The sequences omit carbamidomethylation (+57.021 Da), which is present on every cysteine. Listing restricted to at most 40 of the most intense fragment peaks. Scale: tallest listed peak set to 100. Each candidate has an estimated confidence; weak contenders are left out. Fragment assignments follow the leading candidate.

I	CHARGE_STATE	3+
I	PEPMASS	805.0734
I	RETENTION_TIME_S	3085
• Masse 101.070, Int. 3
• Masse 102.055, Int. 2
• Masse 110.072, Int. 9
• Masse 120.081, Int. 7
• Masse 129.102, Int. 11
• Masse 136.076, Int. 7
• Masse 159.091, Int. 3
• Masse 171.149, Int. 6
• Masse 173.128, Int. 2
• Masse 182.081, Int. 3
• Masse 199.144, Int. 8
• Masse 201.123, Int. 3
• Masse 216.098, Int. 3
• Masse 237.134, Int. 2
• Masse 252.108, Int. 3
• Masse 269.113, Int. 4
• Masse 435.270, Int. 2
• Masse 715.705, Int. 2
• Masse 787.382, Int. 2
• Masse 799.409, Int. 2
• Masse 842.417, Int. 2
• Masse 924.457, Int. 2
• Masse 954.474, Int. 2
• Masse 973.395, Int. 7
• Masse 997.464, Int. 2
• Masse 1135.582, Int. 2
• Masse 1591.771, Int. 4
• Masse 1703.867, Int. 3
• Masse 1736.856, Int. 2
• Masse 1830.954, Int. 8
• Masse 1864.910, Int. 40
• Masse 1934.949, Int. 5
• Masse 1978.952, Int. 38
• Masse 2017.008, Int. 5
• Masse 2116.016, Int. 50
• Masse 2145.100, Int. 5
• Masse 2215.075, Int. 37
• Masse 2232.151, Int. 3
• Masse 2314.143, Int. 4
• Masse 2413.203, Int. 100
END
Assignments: y1 +Y = 182.081, y2 +S = 269.113, y14 = 1864.910, y15 +N = 1978.952, y16 +H = 2116.016, y17 +V = 2215.075, y18 +V = 2314.143, b2 +VV = 199.144, b4 +VH = 435.270, b17 = 2145.100, b18 +S = 2232.151, a2 = 171.149, prec-NH3+++ = 799.409, prec = 2413.203, int IS-CO = 173.128, int IS = 201.123, int VH = 237.134, int HN = 252.108, Q immonium = 101.070, E immonium = 102.055, H immonium = 110.072, Y immonium = 136.076, W immonium = 159.091
Interpretation: VVVHNPSRPWWERYQPISY 90%
Monoisotopic mass: 2412.2127 Da
Explained intensity: 83%
Backbone bonds with an ion: 7 of 18

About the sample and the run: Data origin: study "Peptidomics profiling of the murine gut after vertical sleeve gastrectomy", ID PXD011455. Source species: Mus musculus. Experimental condition: extract: 80% acetonitrile supernatant, HLB solid phase extraction, reduced and alkylated peptides. These are peptides measured without any protease digest. Mass spectrometer: Q Exactive.